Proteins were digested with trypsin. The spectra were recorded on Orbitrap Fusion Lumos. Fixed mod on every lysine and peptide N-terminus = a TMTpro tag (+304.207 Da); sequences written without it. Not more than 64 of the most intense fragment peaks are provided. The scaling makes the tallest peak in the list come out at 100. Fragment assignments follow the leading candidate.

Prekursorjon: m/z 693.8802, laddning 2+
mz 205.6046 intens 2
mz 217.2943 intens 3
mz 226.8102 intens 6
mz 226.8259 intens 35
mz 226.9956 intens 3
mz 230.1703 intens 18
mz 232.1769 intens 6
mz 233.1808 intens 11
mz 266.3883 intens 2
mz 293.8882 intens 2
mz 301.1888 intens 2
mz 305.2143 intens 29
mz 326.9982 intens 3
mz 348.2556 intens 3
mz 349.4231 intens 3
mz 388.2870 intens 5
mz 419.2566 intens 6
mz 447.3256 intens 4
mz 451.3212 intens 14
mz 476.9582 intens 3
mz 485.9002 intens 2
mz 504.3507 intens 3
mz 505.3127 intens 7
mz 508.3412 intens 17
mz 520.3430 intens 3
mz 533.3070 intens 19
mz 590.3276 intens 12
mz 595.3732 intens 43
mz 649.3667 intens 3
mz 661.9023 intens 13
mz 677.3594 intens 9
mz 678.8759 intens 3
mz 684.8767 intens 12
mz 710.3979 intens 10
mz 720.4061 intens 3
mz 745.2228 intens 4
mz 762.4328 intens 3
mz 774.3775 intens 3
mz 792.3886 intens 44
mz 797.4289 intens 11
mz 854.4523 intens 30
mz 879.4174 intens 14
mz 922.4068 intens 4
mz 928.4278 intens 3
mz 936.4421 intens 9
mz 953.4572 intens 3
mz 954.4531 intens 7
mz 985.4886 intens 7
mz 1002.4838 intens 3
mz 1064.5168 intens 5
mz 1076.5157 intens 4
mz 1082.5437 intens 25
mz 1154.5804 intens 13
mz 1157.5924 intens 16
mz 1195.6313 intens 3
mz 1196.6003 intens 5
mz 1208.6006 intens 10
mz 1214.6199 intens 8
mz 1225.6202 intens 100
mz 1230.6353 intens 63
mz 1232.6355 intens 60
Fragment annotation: y1 +K = 451.3212 | y2 +G = 508.3412 | y3 +S = 595.3732 | y4 +D = 710.3979 | y5 +S = 797.4289 | y6 +G = 854.4523 | y7 +M = 985.4886 | b2 +PM = 533.3070 | b3 +G = 590.3276 | b4 +S = 677.3594 | b5 +D = 792.3886 | b6 +S = 879.4174 | b7 +G = 936.4421 | b5-H2O = 774.3775 | a2 = 505.3127 | a4 = 649.3667 | parent-H2O 2+ = 684.8767 | intact tag = 305.2143
Top candidate: PMGSDSGK
Confidence in the match: 99%
PTMs: only the fixed ones
Chemical formula: C46[13C]14H101N11[15N]4O19S
Monoisotopic mass: 1385.7470 Da
Precursor error: -0.8 ppm
Matched intensity: 38%
Backbone bonds with an ion: 7 of 7
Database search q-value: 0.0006
Protein match: Peptidoglycan-associated lipoprotein (pal, Q6MQ51)
Species: Bdellovibrio bacteriovorus
Peptide ends: one end was not made by the enzyme
Stretches of unproven order: none